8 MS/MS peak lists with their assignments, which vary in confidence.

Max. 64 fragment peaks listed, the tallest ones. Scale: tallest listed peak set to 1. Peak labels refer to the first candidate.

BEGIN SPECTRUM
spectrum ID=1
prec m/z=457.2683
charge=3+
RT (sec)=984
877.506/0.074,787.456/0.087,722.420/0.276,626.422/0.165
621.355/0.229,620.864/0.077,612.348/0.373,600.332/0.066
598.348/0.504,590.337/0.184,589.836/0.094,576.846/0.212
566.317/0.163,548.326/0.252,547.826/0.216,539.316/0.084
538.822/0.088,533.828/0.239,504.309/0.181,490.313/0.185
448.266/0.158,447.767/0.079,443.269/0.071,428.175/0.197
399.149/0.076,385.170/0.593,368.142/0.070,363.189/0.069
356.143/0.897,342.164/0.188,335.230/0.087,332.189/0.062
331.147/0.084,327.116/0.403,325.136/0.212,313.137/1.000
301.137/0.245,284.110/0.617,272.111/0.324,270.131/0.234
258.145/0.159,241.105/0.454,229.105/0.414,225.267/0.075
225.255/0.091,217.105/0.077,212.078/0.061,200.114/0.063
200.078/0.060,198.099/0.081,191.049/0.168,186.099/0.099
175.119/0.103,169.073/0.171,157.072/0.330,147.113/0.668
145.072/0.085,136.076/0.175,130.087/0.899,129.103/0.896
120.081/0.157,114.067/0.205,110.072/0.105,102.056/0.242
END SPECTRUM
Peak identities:
147.113,y1
363.189,y3
787.456,y7
200.114,b1
447.767,b7++
504.309,b8++
547.826,b9++
612.348,b10++
129.103,y1-H2O
130.087,y1-NH3
258.145,y2-H2O
576.846,y10-H2O++
566.317,b4-NH3
332.189,b5-NH3++
877.506,b7-NH3
538.822,b9-H2O++
539.316,b9-NH3++
102.056,immonium E
548.326,b9++ isotope
Proposed peptide: [Carbamyl]-RLNRPLTLSEK
Conf.: 85%
Modifications: carbamylation on the N-terminus | Bond coverage: 6 of 10

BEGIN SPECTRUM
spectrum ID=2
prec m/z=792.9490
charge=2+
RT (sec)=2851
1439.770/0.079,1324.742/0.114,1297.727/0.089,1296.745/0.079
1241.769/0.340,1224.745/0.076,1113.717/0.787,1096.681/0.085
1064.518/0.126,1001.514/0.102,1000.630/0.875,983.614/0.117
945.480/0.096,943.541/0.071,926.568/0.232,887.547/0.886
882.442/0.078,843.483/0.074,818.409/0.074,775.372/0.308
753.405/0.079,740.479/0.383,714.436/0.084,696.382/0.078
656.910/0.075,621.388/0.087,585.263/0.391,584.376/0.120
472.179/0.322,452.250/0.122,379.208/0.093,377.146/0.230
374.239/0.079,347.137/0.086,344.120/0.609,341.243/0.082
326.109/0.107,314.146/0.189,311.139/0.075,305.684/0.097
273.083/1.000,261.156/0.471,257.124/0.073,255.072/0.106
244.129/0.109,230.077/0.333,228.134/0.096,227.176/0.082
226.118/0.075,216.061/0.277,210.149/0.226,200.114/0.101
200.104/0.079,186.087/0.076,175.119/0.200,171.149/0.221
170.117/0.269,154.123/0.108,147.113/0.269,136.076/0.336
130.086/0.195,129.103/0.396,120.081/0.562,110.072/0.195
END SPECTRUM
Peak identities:
147.113,y1
261.156,y2
374.239,y3
584.376,y5
740.479,y6
887.547,y7
1000.630,y8
1113.717,y9
1241.769,y10
621.388,y10++
656.910,y11++
216.061,b2
273.083,b3
344.120,b4
472.179,b5
585.263,b6
1001.514,b9
1324.742,b12
129.103,y1-H2O
130.086,y1-NH3
244.129,y2-NH3
1096.681,y9-NH3
1224.745,y10-NH3
255.072,b3-H2O
326.109,b4-H2O
1296.745,a12
186.087,GGA internal
200.104,AQ internal
227.176,LL internal
228.134,LN internal
257.124,GAQ internal
314.146,GGAQ internal
120.081,immonium F
Proposed peptide: [Carbamyl]-DGGAQLLFRPLLNK
Conf.: 90%
Modifications: carbamylation on the N-terminus | Bond coverage: 11 of 13

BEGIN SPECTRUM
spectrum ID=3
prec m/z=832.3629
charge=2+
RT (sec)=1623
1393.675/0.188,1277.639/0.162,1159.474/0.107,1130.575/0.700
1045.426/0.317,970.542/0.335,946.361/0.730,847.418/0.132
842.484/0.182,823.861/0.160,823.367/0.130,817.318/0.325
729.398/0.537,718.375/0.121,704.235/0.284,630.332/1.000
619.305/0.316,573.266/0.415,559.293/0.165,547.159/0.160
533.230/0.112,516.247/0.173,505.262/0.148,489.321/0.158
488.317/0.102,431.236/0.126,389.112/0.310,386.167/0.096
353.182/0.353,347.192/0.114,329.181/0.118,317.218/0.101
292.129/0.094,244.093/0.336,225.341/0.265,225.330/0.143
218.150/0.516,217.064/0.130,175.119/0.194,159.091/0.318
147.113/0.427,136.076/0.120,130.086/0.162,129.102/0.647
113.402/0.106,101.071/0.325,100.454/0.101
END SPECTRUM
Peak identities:
147.113,y1
218.150,y2
347.192,y3
505.262,y5
619.305,y6
718.375,y7
847.418,y8
217.064,b2
389.112,b4
704.235,b6
817.318,b7
946.361,b8
1045.426,b9
1159.474,b10
129.102,y1-H2O
130.086,y1-NH3
329.181,y3-H2O
823.367,parent-H2O++
823.861,parent-NH3++
159.091,immonium W
Proposed peptide: M[Oxidation]S[Dehydrated]GDWELEVNGTEAK
Conf.: 70%
Next best: M[Oxidation]SGD[Dehydrated]WELEVNGTEAK (20%)

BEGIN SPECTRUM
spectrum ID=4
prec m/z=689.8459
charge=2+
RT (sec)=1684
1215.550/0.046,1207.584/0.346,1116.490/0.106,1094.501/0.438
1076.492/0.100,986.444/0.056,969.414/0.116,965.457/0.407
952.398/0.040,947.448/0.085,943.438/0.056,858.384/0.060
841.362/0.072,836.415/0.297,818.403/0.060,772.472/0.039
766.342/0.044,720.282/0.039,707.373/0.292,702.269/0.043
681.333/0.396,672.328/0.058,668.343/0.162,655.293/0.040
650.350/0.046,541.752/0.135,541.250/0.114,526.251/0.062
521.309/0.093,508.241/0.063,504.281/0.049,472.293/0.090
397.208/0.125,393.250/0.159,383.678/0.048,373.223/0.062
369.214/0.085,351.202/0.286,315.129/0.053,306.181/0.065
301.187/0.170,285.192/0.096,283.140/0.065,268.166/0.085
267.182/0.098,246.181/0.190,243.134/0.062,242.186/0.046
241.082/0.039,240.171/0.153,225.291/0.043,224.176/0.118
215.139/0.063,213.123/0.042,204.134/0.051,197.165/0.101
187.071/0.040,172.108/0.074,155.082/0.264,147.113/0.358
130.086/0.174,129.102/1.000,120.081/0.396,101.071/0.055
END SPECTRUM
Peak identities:
147.113,y1
246.181,y2
393.250,y3
521.309,y4
650.350,y5
707.373,y6
836.415,y7
965.457,y8
1094.501,y9
1207.584,y10
172.108,b1
285.192,b2
858.384,b7
986.444,b8
129.102,y1-H2O
130.086,y1-NH3
504.281,y4-NH3
818.403,y7-H2O
947.448,y8-H2O
1076.492,y9-H2O
267.182,b2-H2O
268.166,b2-NH3
397.208,b3-NH3
526.251,b4-NH3
655.293,b5-NH3
841.362,b7-NH3
969.414,b8-NH3
1116.490,b9-NH3
1215.550,b10-NH3
681.333,parent-NH3++
187.071,EG internal
215.139,LE-CO internal
243.134,LE internal
315.129,GEQ internal
101.071,immonium Q
120.081,immonium F
Proposed peptide: [Carbamyl]-KLEEEGEQFVK
Conf.: 90%
Modifications: carbamylation on the N-terminus | Bond coverage: 10 of 10

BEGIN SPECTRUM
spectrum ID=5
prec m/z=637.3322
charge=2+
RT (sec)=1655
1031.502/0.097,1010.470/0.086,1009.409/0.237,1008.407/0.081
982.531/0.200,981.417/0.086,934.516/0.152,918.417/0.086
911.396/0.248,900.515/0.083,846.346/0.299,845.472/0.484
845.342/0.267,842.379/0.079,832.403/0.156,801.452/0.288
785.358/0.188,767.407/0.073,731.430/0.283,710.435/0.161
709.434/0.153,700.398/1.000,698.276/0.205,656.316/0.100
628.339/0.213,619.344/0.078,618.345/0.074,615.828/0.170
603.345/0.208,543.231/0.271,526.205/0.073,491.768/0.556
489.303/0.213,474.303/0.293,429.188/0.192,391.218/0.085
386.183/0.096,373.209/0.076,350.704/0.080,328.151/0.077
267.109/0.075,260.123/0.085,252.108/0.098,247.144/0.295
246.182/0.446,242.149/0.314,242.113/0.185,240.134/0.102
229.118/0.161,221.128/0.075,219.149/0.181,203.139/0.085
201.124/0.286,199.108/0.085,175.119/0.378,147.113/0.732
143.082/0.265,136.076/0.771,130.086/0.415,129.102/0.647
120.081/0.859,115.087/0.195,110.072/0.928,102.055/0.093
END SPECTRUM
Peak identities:
147.113,y1
246.182,y2
489.303,y5
618.345,y6
731.430,y7
845.472,y8
982.531,y9
491.768,y9++
429.188,b3
543.231,b4
656.316,b5
785.358,b6
842.379,b7
129.102,y1-H2O
130.086,y1-NH3
526.205,b4-NH3
911.396,b8-H2O
1010.470,b9-H2O
252.108,HN internal
102.055,immonium E
110.072,immonium H
120.081,immonium F
Proposed peptide: [Carbamyl]-TFHNLEGSVVK
Conf.: 80%

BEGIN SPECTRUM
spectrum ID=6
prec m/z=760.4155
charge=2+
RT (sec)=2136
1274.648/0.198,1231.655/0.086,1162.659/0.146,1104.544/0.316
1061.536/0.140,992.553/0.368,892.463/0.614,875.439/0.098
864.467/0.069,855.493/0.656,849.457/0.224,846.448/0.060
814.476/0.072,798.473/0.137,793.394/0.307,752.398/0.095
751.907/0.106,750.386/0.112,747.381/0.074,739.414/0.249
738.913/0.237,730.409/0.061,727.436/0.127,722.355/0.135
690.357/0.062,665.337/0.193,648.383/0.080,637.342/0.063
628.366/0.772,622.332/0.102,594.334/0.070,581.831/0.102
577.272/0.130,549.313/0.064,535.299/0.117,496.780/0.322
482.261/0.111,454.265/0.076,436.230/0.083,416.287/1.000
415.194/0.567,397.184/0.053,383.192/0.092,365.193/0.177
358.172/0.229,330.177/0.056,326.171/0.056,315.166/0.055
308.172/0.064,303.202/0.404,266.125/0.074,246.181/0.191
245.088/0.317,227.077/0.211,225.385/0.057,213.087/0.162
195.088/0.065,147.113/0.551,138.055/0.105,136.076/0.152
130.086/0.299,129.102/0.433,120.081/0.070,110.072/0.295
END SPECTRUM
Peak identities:
147.113,y1
246.181,y2
303.202,y3
416.287,y4
628.366,y6
727.436,y7
798.473,y8
855.493,y9
992.553,y10
496.780,y10++
1162.659,y12
581.831,y12++
245.088,b3
358.172,b4
415.194,b5
665.337,b7
722.355,b8
793.394,b9
892.463,b10
1104.544,b12
1274.648,b14
129.102,y1-H2O
130.086,y1-NH3
227.077,b3-H2O
397.184,b5-H2O
330.177,a4
637.342,a7
864.467,a10
751.907,parent-NH3++
195.088,HG internal
213.087,PD internal
266.125,HGA internal
308.172,GLH internal
315.166,SGLG internal
326.171,PDI internal
365.193,GLHG internal
383.192,AVPD internal
482.261,PDIGV internal
110.072,immonium H
Proposed peptide: [Carbamyl]-GSGLGLHGAVPDIGVK
Conf.: 85%
Modifications: carbamylation on the N-terminus | Bond coverage: 12 of 15

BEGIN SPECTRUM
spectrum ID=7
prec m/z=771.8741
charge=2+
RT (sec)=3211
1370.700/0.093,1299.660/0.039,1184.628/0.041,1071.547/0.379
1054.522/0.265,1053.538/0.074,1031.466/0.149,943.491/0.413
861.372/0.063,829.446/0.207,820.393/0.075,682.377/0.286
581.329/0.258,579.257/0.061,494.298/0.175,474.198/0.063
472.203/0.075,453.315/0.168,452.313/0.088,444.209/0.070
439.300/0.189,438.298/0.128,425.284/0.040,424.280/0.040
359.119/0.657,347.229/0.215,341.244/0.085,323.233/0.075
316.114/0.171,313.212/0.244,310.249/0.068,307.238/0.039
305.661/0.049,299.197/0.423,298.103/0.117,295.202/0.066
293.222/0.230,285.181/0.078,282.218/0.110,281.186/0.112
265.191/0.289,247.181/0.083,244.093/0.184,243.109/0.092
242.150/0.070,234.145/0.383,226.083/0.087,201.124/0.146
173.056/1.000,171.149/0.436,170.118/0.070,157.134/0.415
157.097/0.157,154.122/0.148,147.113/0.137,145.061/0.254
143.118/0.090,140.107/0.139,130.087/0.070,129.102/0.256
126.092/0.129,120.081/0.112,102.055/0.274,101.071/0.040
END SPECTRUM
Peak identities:
147.113,y1
234.145,y2
347.229,y3
494.298,y4
581.329,y5
682.377,y6
829.446,y7
943.491,y8
1071.547,y9
1184.628,y10
1299.660,y11
1370.700,y12
173.056,b1
244.093,b2
359.119,b3
472.203,b4
861.372,b7
129.102,y1-H2O
130.087,y1-NH3
1053.538,y9-H2O
1054.522,y9-NH3
226.083,b2-H2O
145.061,a1
444.209,a4
201.124,IS internal
242.150,IQ internal
243.109,QN internal
101.071,immonium Q
102.055,immonium E
120.081,immonium F
Proposed peptide: [Carbamyl]-EADIQNFTSFISK
Conf.: 90%
Modifications: carbamylation on the N-terminus | Bond coverage: 12 of 12

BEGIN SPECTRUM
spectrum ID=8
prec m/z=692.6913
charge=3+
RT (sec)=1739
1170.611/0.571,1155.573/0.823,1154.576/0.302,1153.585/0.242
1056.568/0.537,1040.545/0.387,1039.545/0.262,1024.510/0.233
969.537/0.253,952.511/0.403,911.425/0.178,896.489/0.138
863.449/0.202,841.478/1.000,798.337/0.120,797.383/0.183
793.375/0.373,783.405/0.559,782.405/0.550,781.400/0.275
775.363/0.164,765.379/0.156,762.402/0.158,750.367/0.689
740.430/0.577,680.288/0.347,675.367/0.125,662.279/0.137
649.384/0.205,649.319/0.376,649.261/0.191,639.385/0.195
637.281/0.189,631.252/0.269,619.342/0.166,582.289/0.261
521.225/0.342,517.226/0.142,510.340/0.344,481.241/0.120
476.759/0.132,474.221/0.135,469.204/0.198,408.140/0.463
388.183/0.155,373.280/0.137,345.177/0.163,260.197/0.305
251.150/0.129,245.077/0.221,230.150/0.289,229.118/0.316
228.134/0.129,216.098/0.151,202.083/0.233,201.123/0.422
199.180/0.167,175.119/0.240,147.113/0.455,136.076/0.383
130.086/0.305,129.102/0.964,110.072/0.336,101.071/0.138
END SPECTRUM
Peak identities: -
Proposed peptide: no reliable match

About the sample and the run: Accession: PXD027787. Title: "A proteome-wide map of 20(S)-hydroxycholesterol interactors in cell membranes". The sample material stems from Mus musculus. Conditions of this sample: strain: NIH3T3; material: cell lysate; extract: biotinylated 20(S)-hydroxycholesterol probe pulldown. The peptides come from proteins digested with trypsin. Spectra were acquired by HCD fragmentation.